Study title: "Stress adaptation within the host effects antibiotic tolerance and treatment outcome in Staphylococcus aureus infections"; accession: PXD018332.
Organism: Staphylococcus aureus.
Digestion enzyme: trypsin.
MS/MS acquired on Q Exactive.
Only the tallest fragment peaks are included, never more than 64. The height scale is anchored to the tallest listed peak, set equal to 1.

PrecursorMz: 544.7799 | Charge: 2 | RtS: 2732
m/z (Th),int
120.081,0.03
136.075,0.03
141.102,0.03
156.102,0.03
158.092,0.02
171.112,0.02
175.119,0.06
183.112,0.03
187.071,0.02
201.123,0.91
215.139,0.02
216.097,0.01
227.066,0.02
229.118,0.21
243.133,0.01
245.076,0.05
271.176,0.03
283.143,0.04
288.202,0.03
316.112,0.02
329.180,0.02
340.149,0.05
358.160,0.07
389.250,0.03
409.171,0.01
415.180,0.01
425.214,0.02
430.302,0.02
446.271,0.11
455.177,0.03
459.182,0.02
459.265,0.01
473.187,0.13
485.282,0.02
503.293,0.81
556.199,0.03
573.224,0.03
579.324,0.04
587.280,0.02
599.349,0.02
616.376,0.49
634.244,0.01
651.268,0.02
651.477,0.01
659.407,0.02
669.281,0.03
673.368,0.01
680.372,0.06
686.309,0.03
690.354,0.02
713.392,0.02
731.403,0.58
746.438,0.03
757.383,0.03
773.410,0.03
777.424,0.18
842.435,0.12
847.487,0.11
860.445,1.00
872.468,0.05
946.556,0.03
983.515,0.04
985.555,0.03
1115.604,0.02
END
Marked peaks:
* 175.12 = y1 +R
* 288.20 = y2 +L
* 389.25 = y3 +T
* 446.27 = y4 +G
* 503.29 = y5 +G
* 616.38 = y6 +L
* 731.40 = y7 +D
* 860.45 = y8 +E
* 229.12 = b2 +DI
* 358.16 = b3 +E
* 473.19 = b4 +D
* 158.09 = y1-NH3
* 271.18 = y2-NH3
* 485.28 = y5-H2O
* 599.35 = y6-NH3
* 713.39 = y7-H2O
* 842.44 = y8-H2O
* 340.15 = b3-H2O
* 455.18 = b4-H2O
* 201.12 = a2
* 171.11 = internal-LG
* 215.14 = internal-TL
* 216.10 = internal-GGT
* 227.07 = internal-ED-H2O
* 243.13 = internal-IE
* 245.08 = internal-ED
* 329.18 = internal-LGGT
* 415.18 = internal-EDLG
Top candidate: DIEDLGGTLR (prob. 0.90)
Molecular formula: C45H77N13O18; Monoisotopic mass: 1087.5510 Da; Error: -5.2 ppm; Bond coverage: 8 of 9; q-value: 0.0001; Species: Staphylococcus aureus